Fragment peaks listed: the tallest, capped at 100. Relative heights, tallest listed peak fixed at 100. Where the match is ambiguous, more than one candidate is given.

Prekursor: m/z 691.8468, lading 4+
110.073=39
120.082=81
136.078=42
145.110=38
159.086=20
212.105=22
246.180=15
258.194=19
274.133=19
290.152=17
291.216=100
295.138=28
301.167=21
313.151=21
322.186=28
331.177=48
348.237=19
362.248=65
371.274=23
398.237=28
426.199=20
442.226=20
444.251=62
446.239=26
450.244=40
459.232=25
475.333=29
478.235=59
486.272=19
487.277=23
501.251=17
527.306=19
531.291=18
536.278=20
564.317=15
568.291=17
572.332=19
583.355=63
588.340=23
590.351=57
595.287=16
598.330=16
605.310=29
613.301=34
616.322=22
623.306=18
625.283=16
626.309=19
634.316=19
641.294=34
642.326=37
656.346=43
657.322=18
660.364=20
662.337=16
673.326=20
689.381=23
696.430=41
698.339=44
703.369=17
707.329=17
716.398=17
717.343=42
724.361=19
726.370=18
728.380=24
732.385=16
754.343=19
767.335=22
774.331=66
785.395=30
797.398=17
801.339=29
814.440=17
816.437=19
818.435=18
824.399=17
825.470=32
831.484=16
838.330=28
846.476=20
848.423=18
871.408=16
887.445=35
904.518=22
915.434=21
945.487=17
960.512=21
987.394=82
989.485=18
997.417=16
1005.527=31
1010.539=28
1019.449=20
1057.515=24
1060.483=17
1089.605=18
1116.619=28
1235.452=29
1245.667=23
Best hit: [iTRAQ4plex]-GEIPDEEFFTPLEGVEVMRPGK[iTRAQ4plex]
Est. probability: 0.90
Could also be: n/a
Modifications: an iTRAQ 4-plex tag on the N-terminus and an iTRAQ 4-plex tag on K22 | Intensity explained: 18% | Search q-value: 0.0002 | Observed mass: 2763.358 Da | Residues the ladder does not order: G1-E2, P4-D5, E7-L12, G14-E16, V17-P20
Annotation: F immonium (120.082); whole tag (145.110); y1 (291.216); b2 (331.177); y2 (348.237); b3 (444.251); b5 (656.346); b6 (785.395); y6 (831.484); y9 (1116.619); y10 (1245.667)

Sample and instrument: The sample was sourced from Acidithiobacillus ferrooxidans ATCC 53993. Conditions of this sample: strain: ATCC 53993; material: cells; itraq mix: control (114), adapted to 100 mM CdSO4 (115), 60 min shock in 75 mM CdSO4 (116). Cleaved with trypsin. Acquired on TripleTOF 5600.